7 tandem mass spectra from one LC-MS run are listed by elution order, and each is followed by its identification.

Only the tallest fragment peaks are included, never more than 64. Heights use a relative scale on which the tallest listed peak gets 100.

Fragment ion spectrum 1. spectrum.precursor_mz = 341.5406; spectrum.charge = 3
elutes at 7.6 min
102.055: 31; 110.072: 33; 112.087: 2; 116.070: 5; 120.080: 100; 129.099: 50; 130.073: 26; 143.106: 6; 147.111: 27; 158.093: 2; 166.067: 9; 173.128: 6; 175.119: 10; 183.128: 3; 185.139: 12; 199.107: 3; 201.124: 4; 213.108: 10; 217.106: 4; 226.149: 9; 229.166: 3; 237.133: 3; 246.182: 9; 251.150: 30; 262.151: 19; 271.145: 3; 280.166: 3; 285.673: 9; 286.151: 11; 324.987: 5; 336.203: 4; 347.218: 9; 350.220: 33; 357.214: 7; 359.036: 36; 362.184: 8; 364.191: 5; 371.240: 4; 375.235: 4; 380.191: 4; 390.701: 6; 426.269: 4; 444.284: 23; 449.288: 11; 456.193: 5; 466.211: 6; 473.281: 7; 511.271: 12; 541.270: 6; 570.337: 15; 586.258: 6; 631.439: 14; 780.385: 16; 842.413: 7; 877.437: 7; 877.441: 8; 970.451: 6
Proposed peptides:
#1 IHVVEPTVK with an M+1 precursor	0.99
Theoretical neutral mass: 1020.5968 Da
Explained intensity: 28%
Bond coverage: 6 of 8
Peaks accounted for: y1 147.111 | y2 246.182 | y4 444.284 | b2 251.150 | b3 350.220 | b4 449.288 | y4-H2O 426.269 | internal HVV 336.203 | immonium E 102.055 | immonium H 110.072

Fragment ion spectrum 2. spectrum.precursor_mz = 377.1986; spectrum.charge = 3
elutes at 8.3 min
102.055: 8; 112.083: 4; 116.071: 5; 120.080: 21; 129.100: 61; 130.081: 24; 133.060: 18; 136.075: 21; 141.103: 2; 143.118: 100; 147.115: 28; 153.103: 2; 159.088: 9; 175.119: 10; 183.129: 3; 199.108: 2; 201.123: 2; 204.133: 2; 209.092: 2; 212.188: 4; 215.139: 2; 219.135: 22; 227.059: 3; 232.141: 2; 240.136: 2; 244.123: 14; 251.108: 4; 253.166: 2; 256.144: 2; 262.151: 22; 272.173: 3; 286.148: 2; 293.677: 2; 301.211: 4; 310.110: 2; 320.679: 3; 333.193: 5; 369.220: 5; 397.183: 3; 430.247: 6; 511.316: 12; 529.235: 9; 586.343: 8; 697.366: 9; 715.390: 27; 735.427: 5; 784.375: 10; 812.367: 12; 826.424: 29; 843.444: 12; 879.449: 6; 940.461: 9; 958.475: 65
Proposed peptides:
#1 GLDQERPWK with an M+1 precursor	0.99
Theoretical neutral mass: 1127.5724 Da
Explained intensity: 47%
Bond coverage: 7 of 8
Peaks accounted for: y1 147.115 | y2 333.193 | y3 430.247 | y4 586.343 | y4 2+ 293.677 | y5 715.390 | y6 843.444 | y7 958.475 | y6-NH3 826.424 | y7-H2O 940.461 | b2-H2O 153.103 | a2 143.118 | internal DQER 529.235 | immonium E 102.055

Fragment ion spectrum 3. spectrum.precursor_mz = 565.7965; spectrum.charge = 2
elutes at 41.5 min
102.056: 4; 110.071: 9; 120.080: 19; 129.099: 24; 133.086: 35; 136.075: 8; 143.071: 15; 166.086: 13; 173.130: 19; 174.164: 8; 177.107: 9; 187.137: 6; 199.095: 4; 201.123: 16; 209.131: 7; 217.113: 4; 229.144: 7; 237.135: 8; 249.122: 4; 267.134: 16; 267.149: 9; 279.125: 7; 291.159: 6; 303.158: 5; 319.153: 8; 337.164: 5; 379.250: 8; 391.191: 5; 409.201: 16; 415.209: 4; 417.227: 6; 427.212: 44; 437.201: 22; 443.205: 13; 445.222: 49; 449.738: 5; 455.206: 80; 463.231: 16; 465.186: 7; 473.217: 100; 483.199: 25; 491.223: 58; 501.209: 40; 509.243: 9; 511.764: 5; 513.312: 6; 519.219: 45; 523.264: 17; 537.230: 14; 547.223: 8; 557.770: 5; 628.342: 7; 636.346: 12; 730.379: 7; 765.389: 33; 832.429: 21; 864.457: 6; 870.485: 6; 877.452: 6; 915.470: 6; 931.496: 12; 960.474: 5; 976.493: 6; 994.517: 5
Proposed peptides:
#1 HVTNALEVTF	0.90
Theoretical neutral mass: 1129.5768 Da
Explained intensity: 15%
Bond coverage: 6 of 9
Specificity: one end was not made by the enzyme
Peaks accounted for: y1 166.086 | y2 267.134 | b2 237.135 | b5 523.264 | b6 636.346 | b7 765.389 | b8 864.457 | y2-H2O 249.122 | y9-NH3 976.493 | immonium E 102.056 | immonium H 110.071 | immonium F 120.080

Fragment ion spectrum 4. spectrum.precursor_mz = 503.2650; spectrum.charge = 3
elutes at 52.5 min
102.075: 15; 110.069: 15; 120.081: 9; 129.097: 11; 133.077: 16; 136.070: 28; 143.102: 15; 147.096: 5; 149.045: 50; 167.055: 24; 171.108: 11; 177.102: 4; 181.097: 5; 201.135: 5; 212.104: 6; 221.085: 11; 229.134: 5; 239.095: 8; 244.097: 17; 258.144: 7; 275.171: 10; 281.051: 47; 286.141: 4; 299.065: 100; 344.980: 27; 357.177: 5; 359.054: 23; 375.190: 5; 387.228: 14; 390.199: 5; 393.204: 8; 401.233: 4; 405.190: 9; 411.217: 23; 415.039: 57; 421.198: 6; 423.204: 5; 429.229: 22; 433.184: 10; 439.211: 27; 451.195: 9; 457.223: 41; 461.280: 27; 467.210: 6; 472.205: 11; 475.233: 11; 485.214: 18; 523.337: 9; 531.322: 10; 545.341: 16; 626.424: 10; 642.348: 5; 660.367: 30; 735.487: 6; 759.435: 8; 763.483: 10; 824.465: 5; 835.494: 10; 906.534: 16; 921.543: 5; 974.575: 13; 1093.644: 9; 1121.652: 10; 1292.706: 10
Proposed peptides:
#1 DQIDIYVDSALVR with an M+1 precursor	0.90
Theoretical neutral mass: 1505.7726 Da
Explained intensity: 7%
Bond coverage: 5 of 12
Peaks accounted for: y5 545.341 | y6 660.367 | y7 759.435 | b3 357.177 | b4 472.205

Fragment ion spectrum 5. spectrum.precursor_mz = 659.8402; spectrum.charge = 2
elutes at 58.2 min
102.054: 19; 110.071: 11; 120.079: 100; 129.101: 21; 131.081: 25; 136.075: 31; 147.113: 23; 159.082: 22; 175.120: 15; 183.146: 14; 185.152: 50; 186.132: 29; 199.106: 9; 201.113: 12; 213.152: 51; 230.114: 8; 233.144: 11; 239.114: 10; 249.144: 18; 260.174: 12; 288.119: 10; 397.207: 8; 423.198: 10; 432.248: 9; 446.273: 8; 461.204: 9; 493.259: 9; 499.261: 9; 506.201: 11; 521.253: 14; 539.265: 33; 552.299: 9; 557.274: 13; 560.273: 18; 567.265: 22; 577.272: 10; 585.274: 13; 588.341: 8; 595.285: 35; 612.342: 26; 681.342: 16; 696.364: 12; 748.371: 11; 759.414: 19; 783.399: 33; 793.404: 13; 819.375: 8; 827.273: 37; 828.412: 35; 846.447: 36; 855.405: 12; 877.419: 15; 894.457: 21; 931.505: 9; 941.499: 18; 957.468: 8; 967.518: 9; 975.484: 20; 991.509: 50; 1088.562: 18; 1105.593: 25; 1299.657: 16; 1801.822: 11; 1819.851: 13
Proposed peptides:
#1 QTFLFEEYLK with an M+1 precursor	0.99
Theoretical neutral mass: 1316.6653 Da
Explained intensity: 26%
Bond coverage: 6 of 9
Peaks accounted for: y1 147.113 | y4 552.299 | y5 681.342 | y6 828.412 | y7 941.499 | y8 1088.562 | b2 230.114 | y1-H2O 129.101 | b6-H2O 748.371 | b7-H2O 877.419 | immonium E 102.054 | immonium F 120.079 | immonium Y 136.075

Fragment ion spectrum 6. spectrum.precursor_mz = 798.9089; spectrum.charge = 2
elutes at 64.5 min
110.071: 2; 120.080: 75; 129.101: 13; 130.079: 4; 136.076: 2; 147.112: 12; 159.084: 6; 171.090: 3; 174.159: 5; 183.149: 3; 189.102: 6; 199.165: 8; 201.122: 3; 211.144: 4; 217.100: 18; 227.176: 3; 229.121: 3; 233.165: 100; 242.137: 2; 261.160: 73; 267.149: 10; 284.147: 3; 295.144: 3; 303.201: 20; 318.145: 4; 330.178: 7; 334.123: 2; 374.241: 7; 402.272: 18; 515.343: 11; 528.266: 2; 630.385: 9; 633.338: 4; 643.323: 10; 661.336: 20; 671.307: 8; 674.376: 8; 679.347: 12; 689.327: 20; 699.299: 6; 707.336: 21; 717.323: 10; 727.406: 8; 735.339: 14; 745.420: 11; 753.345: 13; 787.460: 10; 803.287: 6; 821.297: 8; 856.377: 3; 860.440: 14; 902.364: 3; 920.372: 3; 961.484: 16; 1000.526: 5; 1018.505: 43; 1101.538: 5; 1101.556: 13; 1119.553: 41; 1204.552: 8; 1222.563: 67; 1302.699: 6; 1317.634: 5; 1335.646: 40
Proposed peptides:
#1 FLLCTGTDDDIVGVK with an M+1 precursor	0.99
Theoretical neutral mass: 1594.7913 Da
Explained intensity: 65%
Bond coverage: 10 of 14
Peaks accounted for: y1 147.112 | y3 303.201 | y4 402.272 | y6 630.385 | y8 860.440 | y9 961.484 | y10 1018.505 | y11 1119.553 | y12 1222.563 | y13 1335.646 | b2 261.160 | b3 374.241 | y1-H2O 129.101 | y11-H2O 1101.538 | y12-H2O 1204.552 | y13-H2O 1317.634 | a2 233.165 | internal LC 217.100 | internal LL 227.176 | immonium F 120.080

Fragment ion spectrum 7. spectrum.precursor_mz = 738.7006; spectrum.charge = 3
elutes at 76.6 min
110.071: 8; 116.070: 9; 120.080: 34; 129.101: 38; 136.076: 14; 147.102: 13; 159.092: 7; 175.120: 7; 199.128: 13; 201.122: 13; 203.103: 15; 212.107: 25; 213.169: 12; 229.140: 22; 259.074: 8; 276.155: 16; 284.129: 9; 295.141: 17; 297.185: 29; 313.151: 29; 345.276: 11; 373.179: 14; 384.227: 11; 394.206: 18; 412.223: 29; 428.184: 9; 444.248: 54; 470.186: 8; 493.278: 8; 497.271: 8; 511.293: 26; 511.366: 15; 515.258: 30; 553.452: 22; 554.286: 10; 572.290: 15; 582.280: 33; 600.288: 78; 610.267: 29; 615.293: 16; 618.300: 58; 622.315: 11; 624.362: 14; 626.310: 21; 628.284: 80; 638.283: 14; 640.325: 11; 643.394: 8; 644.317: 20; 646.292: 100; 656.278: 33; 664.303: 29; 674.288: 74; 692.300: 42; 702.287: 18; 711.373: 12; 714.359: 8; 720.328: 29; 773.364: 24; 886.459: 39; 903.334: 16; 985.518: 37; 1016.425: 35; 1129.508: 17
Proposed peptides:
#1 DGENVDASDLLVVLEEAPAKE with an M+1 precursor	0.90
Theoretical neutral mass: 2212.0747 Da
Explained intensity: 19%
Bond coverage: 9 of 20
Peaks accounted for: y2 276.155 | y4 444.248 | y6 644.317 | y7 773.364 | y8 886.459 | y9 985.518 | b9 903.334 | b10 1016.425 | b11 1129.508 | y5-H2O 497.271 | y6-H2O 626.310

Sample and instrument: Enzyme used for proteolysis: trypsin.